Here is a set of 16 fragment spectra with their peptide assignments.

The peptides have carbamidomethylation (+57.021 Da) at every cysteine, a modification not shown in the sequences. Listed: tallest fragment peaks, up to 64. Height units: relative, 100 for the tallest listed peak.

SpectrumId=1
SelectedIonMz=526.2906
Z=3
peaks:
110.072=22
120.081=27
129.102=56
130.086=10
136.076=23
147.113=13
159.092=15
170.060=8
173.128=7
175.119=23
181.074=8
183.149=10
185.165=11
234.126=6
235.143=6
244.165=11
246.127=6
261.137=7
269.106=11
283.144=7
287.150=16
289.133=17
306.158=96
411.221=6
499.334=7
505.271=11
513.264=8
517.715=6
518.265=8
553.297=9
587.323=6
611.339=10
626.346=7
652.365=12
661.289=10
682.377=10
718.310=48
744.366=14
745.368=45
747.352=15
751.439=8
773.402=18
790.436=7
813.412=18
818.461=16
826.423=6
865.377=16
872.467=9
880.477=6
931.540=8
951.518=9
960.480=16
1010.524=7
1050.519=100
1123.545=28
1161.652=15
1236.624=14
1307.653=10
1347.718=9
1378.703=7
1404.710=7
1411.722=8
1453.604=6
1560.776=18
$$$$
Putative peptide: TKGEPIAEVVDKYK (fairly confident, 90%)
Backbone bonds with an ion: 9 of 13
Species: Nematostella vectensis
Precursor neutral mass: 1575.850 Da
Interpreted peaks: y1 +K = 147.113, y4 +DKY = 553.297, y5 +V = 652.365, y6 +V = 751.439, y7 +E = 880.477, y8 +A = 951.518, y10 +PI = 1161.652, y12 +GE = 1347.718, b5 = 513.264, b6 +I = 626.346, b8 +AE = 826.423, y1-H2O = 129.102, y1-NH3 = 130.086, Y immonium = 136.076

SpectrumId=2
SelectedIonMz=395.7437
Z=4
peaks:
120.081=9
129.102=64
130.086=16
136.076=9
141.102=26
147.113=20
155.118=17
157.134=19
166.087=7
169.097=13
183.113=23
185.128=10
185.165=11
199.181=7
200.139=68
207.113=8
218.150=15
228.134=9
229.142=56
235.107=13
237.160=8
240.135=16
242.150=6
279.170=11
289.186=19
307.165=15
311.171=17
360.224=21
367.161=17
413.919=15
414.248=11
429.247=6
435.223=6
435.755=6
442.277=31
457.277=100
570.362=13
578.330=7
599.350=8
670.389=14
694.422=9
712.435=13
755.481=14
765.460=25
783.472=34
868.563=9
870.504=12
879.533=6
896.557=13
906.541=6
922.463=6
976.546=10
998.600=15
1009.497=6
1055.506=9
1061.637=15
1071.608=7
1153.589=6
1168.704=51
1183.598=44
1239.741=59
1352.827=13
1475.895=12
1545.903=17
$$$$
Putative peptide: NILAGLKGDKLPAAAK (confident, 99%)
Backbone bonds with an ion: 11 of 15
Species: Nematostella vectensis
Precursor neutral mass: 1578.946 Da
Interpreted peaks: y1 +K = 147.113, y2 +A = 218.150, y3 +A = 289.186, y4 +A = 360.224, y5 +P = 457.277, y5++ = 229.142, y6 +L = 570.362, y9 +GDK = 870.504, y9++ = 435.755, y10 +K = 998.600, y12 +GL = 1168.704, y13 +A = 1239.741, y13+++ = 413.919, y14 +L = 1352.827, b2 +NI = 228.134, y1-H2O = 129.102, y1-NH3 = 130.086, a2 = 200.139, internal-PA-CO = 141.102, internal-LA-CO = 157.134, internal-PA = 169.097, internal-LA = 185.128, internal-PAA = 240.135, internal-LAG = 242.150, internal-PAAA = 311.171, internal-KGDK = 429.247

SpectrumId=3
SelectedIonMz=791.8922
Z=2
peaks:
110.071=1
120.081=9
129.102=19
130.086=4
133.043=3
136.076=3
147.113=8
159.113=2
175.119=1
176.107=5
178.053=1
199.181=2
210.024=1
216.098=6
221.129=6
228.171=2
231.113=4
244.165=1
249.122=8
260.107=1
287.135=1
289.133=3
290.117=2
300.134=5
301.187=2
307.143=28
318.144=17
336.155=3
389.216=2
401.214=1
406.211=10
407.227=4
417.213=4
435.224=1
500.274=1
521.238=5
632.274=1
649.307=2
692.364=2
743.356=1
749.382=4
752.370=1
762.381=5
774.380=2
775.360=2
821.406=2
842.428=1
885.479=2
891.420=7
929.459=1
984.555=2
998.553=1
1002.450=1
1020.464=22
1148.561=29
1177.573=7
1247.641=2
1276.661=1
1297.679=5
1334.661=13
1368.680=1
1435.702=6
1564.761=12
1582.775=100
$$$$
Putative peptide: FTSVKEELQDVCK (confident, 99%)
Backbone bonds with an ion: 11 of 12
Species: Nematostella vectensis
Precursor neutral mass: 1581.770 Da
Interpreted peaks: y1 +K = 147.113, y2 +C = 307.143, y3 +V = 406.211, y4 +D = 521.238, y6 +LQ = 762.381, y7 +E = 891.420, y8 +E = 1020.464, y9 +K = 1148.561, y10 +V = 1247.641, y11 +S = 1334.661, y12 +T = 1435.702, b2 +FT = 249.122, b3 +S = 336.155, b4 +V = 435.224, b6 +KE = 692.364, b7 +E = 821.406, b10 +LQD = 1177.573, y1-H2O = 129.102, y1-NH3 = 130.086, y2-H2O = 289.133, y2-NH3 = 290.117, y5-NH3 = 632.274, y8-H2O = 1002.450, b2-H2O = 231.113, b3-H2O = 318.144, b4-H2O = 417.213, a2 = 221.129, a4 = 407.227, precursor = 1582.775, internal-VK = 228.171, internal-VC = 260.107, internal-KEEL = 500.274, F immonium = 120.081, C(cam) immonium = 133.043

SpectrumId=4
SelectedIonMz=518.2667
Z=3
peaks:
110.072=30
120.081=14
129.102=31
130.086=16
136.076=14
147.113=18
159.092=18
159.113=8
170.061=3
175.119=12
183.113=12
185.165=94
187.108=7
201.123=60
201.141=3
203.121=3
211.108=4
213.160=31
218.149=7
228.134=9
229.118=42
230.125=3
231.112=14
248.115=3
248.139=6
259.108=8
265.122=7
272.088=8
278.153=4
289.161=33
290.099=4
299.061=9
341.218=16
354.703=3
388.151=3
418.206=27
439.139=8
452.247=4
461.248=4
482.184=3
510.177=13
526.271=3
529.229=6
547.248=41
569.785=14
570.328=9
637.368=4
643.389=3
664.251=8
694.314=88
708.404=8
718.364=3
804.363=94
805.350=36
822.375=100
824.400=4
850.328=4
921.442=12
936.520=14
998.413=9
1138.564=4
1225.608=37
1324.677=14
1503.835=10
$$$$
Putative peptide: VEVSSDLDAGKAYAK (confident, 99%)
Backbone bonds with an ion: 10 of 14
Species: Nematostella vectensis
Precursor neutral mass: 1551.778 Da
Interpreted peaks: y1 +K = 147.113, y2 +A = 218.149, y4 +AY = 452.247, y6 +GK = 637.368, y7 +A = 708.404, y7++ = 354.703, y9 +LD = 936.520, y10++ +D = 526.271, y11 +S = 1138.564, y11++ = 569.785, y12 +S = 1225.608, y13 +V = 1324.677, b2 +VE = 229.118, y1-H2O = 129.102, y1-NH3 = 130.086, y14-H2O++ = 718.364, b2-H2O = 211.108, a2 = 201.123, internal-SSD-H2O = 272.088, internal-SSD = 290.099, Y immonium = 136.076

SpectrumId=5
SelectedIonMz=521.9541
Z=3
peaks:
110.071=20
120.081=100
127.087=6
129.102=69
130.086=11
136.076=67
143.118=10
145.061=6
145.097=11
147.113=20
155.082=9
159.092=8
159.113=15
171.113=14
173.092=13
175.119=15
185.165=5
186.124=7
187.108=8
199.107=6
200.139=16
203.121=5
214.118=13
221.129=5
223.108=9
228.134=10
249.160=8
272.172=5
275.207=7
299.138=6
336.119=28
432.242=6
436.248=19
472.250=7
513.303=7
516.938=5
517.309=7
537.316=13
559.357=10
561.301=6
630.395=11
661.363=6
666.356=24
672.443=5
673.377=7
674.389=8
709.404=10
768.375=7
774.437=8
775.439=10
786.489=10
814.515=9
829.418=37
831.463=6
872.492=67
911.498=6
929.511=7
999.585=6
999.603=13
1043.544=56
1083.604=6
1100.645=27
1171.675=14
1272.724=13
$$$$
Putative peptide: SGFTATGGVNLANVKK (confident, 99%)
Backbone bonds with an ion: 10 of 15
Species: Nematostella vectensis
Precursor neutral mass: 1562.840 Da
Interpreted peaks: y1 +K = 147.113, y2 +K = 275.207, y5 +ANV = 559.357, y6 +L = 672.443, y7 +N = 786.489, y10 +GGV = 999.603, y11 +T = 1100.645, y12 +A = 1171.675, y13 +T = 1272.724, b2 +SG = 145.061, y1-H2O = 129.102, y1-NH3 = 130.086, y11-NH3 = 1083.604, internal-GGV = 214.118, F immonium = 120.081

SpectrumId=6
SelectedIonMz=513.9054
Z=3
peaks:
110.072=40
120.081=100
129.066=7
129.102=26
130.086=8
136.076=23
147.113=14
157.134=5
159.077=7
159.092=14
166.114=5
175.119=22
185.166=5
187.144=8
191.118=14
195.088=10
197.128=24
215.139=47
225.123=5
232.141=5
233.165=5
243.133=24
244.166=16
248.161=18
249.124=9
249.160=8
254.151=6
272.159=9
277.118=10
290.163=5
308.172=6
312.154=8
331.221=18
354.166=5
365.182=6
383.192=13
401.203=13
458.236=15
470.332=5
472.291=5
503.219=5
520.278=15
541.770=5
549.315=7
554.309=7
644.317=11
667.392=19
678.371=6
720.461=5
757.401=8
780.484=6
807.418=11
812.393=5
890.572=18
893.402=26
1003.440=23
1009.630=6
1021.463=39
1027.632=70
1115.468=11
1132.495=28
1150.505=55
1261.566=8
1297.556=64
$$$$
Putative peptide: ELFEQWCTDRR (confident, 99%)
Backbone bonds with an ion: 7 of 10
Precursor neutral mass: 1538.694 Da
Interpreted peaks: y1 +R = 175.119, y2 +R = 331.221, y2++ = 166.114, y5++ +CTD = 354.166, y6 +W = 893.402, y7 +Q = 1021.463, y8 +E = 1150.505, y9 +F = 1297.556, b2 +EL = 243.133, y7-H2O = 1003.440, y8-H2O = 1132.495, b2-H2O = 225.123, a2 = 215.139, internal-FE-CO = 249.124, internal-FE = 277.118, F immonium = 120.081, W immonium = 159.092

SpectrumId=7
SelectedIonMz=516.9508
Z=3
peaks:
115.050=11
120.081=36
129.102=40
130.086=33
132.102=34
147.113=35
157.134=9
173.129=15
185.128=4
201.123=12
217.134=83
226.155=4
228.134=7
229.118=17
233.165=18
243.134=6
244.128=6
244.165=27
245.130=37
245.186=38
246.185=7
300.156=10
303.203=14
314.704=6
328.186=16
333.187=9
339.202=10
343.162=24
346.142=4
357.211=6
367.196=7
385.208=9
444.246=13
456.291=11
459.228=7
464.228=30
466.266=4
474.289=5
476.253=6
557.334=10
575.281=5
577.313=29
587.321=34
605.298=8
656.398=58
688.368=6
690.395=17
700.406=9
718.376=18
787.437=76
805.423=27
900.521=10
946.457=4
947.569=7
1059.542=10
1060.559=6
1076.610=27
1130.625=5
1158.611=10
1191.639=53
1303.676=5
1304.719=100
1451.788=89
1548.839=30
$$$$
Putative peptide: PFLDELDRLFGVK (confident, 99%)
Backbone bonds with an ion: 8 of 12
Species: Nematostella vectensis
Precursor neutral mass: 1547.831 Da
Interpreted peaks: y1 +K = 147.113, y2 +V = 246.185, y3 +G = 303.203, y8 = 947.569, y8++ = 474.289, y9 +E = 1076.610, y10 +D = 1191.639, y11 +L = 1304.719, y12 +F = 1451.788, b2 +PF = 245.130, b11 = 1303.676, y1-H2O = 129.102, y1-NH3 = 130.086, y10-H2O++ = 587.321, a2 = 217.134, precursor = 1548.839, internal-LD-CO = 201.123, internal-LD = 229.118, internal-EL = 243.134, F immonium = 120.081

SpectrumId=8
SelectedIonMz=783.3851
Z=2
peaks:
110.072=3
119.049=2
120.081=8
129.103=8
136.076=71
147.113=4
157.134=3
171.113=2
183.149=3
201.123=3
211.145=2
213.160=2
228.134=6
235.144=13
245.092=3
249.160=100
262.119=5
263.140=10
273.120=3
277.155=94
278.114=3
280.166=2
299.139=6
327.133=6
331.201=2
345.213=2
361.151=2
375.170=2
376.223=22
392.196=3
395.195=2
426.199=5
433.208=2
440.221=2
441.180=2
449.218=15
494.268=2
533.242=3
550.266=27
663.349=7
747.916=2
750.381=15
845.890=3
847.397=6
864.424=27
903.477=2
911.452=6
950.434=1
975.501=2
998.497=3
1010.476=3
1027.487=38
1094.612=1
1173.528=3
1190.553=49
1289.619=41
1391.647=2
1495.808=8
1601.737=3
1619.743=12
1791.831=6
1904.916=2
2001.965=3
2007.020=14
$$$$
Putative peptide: YIVYYNSITGNMK (confident, 99%)
Backbone bonds with an ion: 10 of 12
Species: Nematostella vectensis
Precursor neutral mass: 1564.756 Da
Interpreted peaks: y1 +K = 147.113, y3 +NM = 392.196, y4 +G = 449.218, y5 +T = 550.266, y6 +I = 663.349, y7 +S = 750.381, y8 +N = 864.424, y9 +Y = 1027.487, y10 +Y = 1190.553, y11 +V = 1289.619, b2 +YI = 277.155, b3 +V = 376.223, y1-H2O = 129.103, y3-NH3 = 375.170, y5-NH3 = 533.242, y8-NH3 = 847.397, y10-NH3 = 1173.528, b8-H2O = 998.497, a2 = 249.160, internal-SI = 201.123, internal-IV = 213.160, internal-VY-CO = 235.144, internal-VY = 263.140, internal-TGN = 273.120, internal-YN = 278.114, internal-YY-CO = 299.139, internal-YY = 327.133, internal-YYN = 441.180, Y immonium = 136.076

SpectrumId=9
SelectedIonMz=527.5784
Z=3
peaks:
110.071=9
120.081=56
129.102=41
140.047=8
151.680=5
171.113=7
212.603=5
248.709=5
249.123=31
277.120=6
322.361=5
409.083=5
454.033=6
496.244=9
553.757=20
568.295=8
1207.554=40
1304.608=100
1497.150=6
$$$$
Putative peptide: FEPTDTNHAHQQR (fairly confident, 90%)
Backbone bonds with an ion: 5 of 12
Species: Nematostella vectensis
Precursor neutral mass: 1579.713 Da
Interpreted peaks: y4 = 568.295, y8++ = 496.244, y9++ +D = 553.757, y10 +T = 1207.554, y11 +P = 1304.608, b2 +FE = 277.120, a2 = 249.123, H immonium = 110.071, F immonium = 120.081

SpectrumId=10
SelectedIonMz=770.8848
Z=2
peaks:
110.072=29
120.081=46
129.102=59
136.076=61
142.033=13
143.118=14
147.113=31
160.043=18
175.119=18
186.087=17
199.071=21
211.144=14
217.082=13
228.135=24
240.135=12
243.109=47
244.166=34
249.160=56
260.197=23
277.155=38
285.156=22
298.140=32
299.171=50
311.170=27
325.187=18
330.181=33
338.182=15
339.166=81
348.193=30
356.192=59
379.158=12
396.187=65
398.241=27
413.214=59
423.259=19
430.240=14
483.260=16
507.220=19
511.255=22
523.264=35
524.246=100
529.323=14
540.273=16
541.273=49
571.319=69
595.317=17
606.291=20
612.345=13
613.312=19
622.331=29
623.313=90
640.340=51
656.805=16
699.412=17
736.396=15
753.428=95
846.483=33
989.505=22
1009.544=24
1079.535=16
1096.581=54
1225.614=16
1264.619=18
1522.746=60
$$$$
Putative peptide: ESVESYFKPIGER (confident, 99%)
Backbone bonds with an ion: 8 of 12
Species: Nematostella vectensis
Precursor neutral mass: 1539.755 Da
Interpreted peaks: y1 +R = 175.119, y5 = 571.319, y6 +K = 699.412, y7 +F = 846.483, y8 +Y = 1009.544, y9 +S = 1096.581, y10 +E = 1225.614, y10++ = 613.312, b2 +ES = 217.082, y9-NH3++ = 540.273, b2-H2O = 199.071, b3-H2O = 298.140, F immonium = 120.081, Y immonium = 136.076

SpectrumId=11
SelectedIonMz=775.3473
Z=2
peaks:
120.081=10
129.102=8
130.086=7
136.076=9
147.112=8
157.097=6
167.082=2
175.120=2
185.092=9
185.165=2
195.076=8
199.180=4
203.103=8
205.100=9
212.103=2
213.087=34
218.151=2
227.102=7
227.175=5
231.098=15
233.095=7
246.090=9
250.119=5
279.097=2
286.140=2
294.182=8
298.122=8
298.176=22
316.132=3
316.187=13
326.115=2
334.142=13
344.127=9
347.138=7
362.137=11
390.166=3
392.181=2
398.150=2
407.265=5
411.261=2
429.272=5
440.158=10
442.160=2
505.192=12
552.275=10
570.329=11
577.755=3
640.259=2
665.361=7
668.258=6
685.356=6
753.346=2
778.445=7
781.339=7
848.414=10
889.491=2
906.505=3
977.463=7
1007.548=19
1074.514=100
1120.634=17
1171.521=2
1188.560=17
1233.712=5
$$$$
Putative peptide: (+42.01)-STMNPEYDYLFK (confident, 99%)
Backbone bonds with an ion: 10 of 11
Species: Nematostella vectensis
Precursor neutral mass: 1548.680 Da
Interpreted peaks: y1 +K = 147.112, y2 +F = 294.182, y3 +L = 407.265, y4 +Y = 570.329, y5 +D = 685.356, y6 +Y = 848.414, y7 +E = 977.463, y8 +P = 1074.514, y9 +N = 1188.560, b2 +(+42.01)-ST = 231.098, b3 +M = 362.137, y1-H2O = 129.102, y1-NH3 = 130.086, y9-NH3 = 1171.521, b2-H2O = 213.087, b3-H2O = 344.127, a2 = 203.103, a3 = 334.142, internal-TM-CO = 205.100, internal-NP = 212.103, internal-PE = 227.102, internal-TM = 233.095, internal-MN = 246.090, internal-YD = 279.097, internal-TMN = 347.138, internal-PEY = 390.166, internal-DYL = 392.181, internal-YDY = 442.160, internal-PEYD = 505.192, internal-PEYDY = 668.258, internal-PEYDYL = 781.339, F immonium = 120.081, Y immonium = 136.076

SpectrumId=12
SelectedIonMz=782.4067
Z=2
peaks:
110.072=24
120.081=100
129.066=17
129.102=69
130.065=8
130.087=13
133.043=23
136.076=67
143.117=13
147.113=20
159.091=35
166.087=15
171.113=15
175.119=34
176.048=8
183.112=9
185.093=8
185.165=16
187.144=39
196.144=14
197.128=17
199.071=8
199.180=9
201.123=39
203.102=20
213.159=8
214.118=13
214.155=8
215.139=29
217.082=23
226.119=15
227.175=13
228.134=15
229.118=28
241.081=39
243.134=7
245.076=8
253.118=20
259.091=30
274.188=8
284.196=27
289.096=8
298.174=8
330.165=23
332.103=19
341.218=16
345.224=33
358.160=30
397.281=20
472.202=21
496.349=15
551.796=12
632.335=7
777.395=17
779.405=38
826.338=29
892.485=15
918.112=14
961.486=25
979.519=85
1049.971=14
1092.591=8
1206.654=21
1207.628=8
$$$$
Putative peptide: (+42.01)-SEVNISLFTADGLR (confident, 99%)
Backbone bonds with an ion: 9 of 13
Species: Nematostella vectensis
Precursor neutral mass: 1562.799 Da
Interpreted peaks: y1 +R = 175.119, y3 +GL = 345.224, y6 +TAD = 632.335, y7 +F = 779.405, y8 +L = 892.485, y9 +S = 979.519, y10 +I = 1092.591, y11 +N = 1206.654, b2 +(+42.01)-SE = 259.091, b3 +V = 358.160, b4 +N = 472.202, b2-H2O = 241.081, a3 = 330.165, F immonium = 120.081

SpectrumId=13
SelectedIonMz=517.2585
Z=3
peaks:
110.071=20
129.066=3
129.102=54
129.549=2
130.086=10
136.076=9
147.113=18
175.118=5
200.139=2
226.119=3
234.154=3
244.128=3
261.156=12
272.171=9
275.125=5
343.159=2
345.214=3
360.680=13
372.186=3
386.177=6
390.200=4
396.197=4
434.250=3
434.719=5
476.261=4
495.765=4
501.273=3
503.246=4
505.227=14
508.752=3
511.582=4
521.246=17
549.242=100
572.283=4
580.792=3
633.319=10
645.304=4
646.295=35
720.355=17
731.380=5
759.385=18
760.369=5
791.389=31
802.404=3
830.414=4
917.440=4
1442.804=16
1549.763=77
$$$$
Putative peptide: NRDYPLASKDENK (confident, 99%)
Backbone bonds with an ion: 10 of 12
Species: Nematostella vectensis
Precursor neutral mass: 1548.754 Da
Interpreted peaks: y1 +K = 147.113, y2 +N = 261.156, y3 +E = 390.200, y4 +D = 505.227, y5 +K = 633.319, y6 +S = 720.355, y6++ = 360.680, y7 +A = 791.389, y7++ = 396.197, y9++ +PL = 501.273, b3 +NRD = 386.177, b4 +Y = 549.242, b4++ = 275.125, b5 +P = 646.295, b6 +L = 759.385, b7 +A = 830.414, b8 +S = 917.440, b10++ +KD = 580.792, b11++ +E = 645.304, y1-H2O = 129.102, y1-NH3 = 130.086, y2-NH3 = 244.128, y3-H2O = 372.186, b10-NH3++ = 572.283, a4 = 521.246, a6 = 731.380, precursor-NH3+++ = 511.582, precursor = 1549.763, Y immonium = 136.076

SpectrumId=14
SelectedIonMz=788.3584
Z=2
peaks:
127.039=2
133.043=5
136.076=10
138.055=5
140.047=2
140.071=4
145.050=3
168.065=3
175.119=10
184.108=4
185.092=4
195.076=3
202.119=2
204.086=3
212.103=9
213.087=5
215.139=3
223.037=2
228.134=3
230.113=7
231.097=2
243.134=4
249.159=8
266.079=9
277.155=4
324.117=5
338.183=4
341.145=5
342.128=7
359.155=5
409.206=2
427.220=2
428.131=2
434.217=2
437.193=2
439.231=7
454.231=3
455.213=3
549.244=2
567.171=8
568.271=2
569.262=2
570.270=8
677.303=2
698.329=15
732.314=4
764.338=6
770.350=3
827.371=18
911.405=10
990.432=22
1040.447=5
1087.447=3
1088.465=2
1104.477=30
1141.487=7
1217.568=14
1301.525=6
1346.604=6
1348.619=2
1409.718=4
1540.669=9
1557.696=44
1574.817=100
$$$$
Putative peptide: QTELNYEQMTYR (confident, 99%)
Backbone bonds with an ion: 10 of 11
Species: Nematostella vectensis
Precursor neutral mass: 1574.702 Da
Interpreted peaks: y1 +R = 175.119, y2 +Y = 338.183, y3 +T = 439.231, y4 +M = 570.270, y5 +Q = 698.329, y6 +E = 827.371, y7 +Y = 990.432, y8 +N = 1104.477, y9 +L = 1217.568, y10 +E = 1346.604, b2 +QT = 230.113, b3 +E = 359.155, y8-NH3 = 1087.447, b2-H2O = 212.103, b2-NH3 = 213.087, b3-H2O = 341.145, b3-NH3 = 342.128, b4-H2O = 454.231, b4-NH3 = 455.213, b5-H2O = 568.271, b5-NH3 = 569.262, b6-NH3 = 732.314, a2 = 202.119, internal-EL-CO = 215.139, internal-LN = 228.134, internal-TE = 231.097, internal-EL = 243.134, Y immonium = 136.076

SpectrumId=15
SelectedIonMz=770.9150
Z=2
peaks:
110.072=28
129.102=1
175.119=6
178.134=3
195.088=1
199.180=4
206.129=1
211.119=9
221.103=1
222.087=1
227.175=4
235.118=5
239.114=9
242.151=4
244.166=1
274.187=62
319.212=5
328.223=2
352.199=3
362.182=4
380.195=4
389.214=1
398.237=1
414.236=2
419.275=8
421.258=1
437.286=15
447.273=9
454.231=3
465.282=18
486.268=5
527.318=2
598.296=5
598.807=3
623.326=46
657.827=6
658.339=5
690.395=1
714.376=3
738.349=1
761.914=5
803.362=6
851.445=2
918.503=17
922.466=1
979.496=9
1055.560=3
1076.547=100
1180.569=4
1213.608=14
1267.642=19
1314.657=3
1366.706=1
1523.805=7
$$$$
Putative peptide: ILTHPGALDHPDVR (confident, 99%)
Backbone bonds with an ion: 13 of 13
Species: Nematostella vectensis
Precursor neutral mass: 1539.815 Da
Interpreted peaks: y1 +R = 175.119, y2 +V = 274.187, y3 +D = 389.214, y4 +P = 486.268, y5 +H = 623.326, y6 +D = 738.349, y7 +L = 851.445, y8 +A = 922.466, y9 +G = 979.496, y10 +P = 1076.547, y11 +H = 1213.608, y12 +T = 1314.657, y12++ = 657.827, y13++ +L = 714.376, b2 +IL = 227.175, b3 +T = 328.223, b4 +H = 465.282, b7 +PGA = 690.395, b9 +LD = 918.503, b10 +H = 1055.560, b12 +PD = 1267.642, b13 +V = 1366.706, y11-H2O++ = 598.296, b4-H2O = 447.273, a2 = 199.180, a4 = 437.286, precursor-H2O++ = 761.914, internal-TH-CO = 211.119, internal-TH-H2O = 221.103, internal-HP = 235.118, internal-TH = 239.114, internal-GAL = 242.151, internal-LTH = 352.199, internal-PGALD = 454.231, H immonium = 110.072

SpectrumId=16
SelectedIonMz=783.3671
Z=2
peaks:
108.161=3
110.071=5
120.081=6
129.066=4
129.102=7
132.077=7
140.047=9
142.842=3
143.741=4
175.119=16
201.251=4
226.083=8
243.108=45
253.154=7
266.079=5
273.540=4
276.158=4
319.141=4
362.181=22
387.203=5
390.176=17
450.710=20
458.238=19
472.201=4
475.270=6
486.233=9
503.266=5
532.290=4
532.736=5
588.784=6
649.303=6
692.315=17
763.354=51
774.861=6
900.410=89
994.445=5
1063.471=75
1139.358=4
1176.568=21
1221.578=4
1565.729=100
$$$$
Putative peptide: AGNFLYHACTQQR (confident, 99%)
Backbone bonds with an ion: 9 of 12
Species: Nematostella vectensis
Precursor neutral mass: 1564.720 Da
Interpreted peaks: y1 +R = 175.119, y4 +TQQ = 532.290, y5 +C = 692.315, y6 +A = 763.354, y7 +H = 900.410, y7++ = 450.710, y8 +Y = 1063.471, y9 +L = 1176.568, y9++ = 588.784, b2 +AG = 129.066, b3 +N = 243.108, b4 +F = 390.176, b5 +L = 503.266, b3-NH3 = 226.083, b5-NH3 = 486.233, b6-NH3 = 649.303, a4 = 362.181, a5 = 475.270, precursor-NH3++ = 774.861, precursor = 1565.729, internal-GNF = 319.141, H immonium = 110.071, F immonium = 120.081

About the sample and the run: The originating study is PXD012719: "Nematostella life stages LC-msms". The sample was prepared from Nematostella vectensis. Digestion enzyme: trypsin. Spectra were acquired on Q Exactive. Multiply charged fragments may be listed at their singly charged m/z, since the data were charge-deconvoluted.